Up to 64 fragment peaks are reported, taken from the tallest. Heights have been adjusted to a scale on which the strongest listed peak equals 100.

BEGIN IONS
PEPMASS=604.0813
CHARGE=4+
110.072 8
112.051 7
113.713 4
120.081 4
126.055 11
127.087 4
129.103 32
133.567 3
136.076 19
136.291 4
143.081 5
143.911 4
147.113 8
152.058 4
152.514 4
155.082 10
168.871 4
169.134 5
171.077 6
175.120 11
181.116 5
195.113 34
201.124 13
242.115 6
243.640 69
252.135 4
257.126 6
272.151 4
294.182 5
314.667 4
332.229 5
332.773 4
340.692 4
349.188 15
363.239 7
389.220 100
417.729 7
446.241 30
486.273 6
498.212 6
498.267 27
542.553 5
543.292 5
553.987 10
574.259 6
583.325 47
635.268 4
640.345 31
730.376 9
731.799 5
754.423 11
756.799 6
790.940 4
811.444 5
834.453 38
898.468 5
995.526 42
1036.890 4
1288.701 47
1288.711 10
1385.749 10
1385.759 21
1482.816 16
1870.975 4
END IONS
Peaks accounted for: 127.087 internal PG-CO, 129.103 y1-H2O, 147.113 y1, 155.082 internal PG, 195.113 b2, 242.115 internal PSG, 243.640 y4-NH3++, 252.135 internal PPG, 272.151 y5-NH3++, 294.182 internal PPV, 349.188 internal PPPG, 389.220 b4, 446.241 internal PPPPG, 486.273 b5, 498.267 y10++, 543.292 y5-NH3, 583.325 b6, 640.345 y6-NH3, 754.423 y7, 811.444 y8, 834.453 b9, 898.468 y9, 995.526 y10, 1288.701 y13, 1385.749 y14, 1482.816 y15
Best hit: PPPPPPPPGPPPPPVPSGPPGNNKK
Probability correct: 99%
Not ruled out: none in contention
Molecular formula: C114H173N29O29
Monoisotopic mass: 2412.2954 Da
Mass error: +0.3 ppm
Intensity explained: 71%
Backbone bonds with an ion: 13 of 24
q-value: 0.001
Source protein: WH2 domain-containing protein (A0A913Y2D7)

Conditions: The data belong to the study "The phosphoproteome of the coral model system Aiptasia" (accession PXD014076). Organism of origin: Exaiptasia diaphana. enzyme=trypsin. Processing: isotope clusters collapsed and converted to charge 1; other peaks left as measured.